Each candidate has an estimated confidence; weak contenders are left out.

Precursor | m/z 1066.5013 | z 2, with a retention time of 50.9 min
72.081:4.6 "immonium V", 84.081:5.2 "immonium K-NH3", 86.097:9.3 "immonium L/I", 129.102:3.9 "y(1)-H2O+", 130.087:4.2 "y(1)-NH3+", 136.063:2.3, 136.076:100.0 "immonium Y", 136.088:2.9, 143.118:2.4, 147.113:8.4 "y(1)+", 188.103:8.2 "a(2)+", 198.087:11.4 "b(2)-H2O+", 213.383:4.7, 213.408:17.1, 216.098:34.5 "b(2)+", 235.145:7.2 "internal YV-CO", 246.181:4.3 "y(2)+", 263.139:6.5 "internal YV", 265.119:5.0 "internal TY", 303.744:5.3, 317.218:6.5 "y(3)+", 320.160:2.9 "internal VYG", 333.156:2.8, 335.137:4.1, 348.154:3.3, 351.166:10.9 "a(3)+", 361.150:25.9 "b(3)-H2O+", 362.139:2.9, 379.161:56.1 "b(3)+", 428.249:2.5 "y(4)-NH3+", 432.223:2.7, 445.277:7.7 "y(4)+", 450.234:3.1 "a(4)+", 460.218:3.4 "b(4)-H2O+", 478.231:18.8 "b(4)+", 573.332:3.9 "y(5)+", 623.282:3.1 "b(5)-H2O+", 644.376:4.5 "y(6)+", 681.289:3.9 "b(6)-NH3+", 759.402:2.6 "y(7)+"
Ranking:
1. NTYVYGIEGNFDDAQQAVK - secure, 99%
Monoisotopic mass: 2130.9858 Da
Precursor mass error: +1.0 ppm
Share of listed intensity explained: 88%
Bonds covered: 10 of 18
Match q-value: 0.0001

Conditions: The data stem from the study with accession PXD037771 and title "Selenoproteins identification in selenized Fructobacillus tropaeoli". The sample was prepared from Fructobacillus tropaeoli. Sample details: strain: CRL 2034; material: cell-free extract; medium: MRSf; time: 24 h growth; extract: size-exclusion chromatography selenium peak fraction, trypsin digest. Peptides were generated by digestion with trypsin. Run on Q Exactive HF, fragmented with HCD.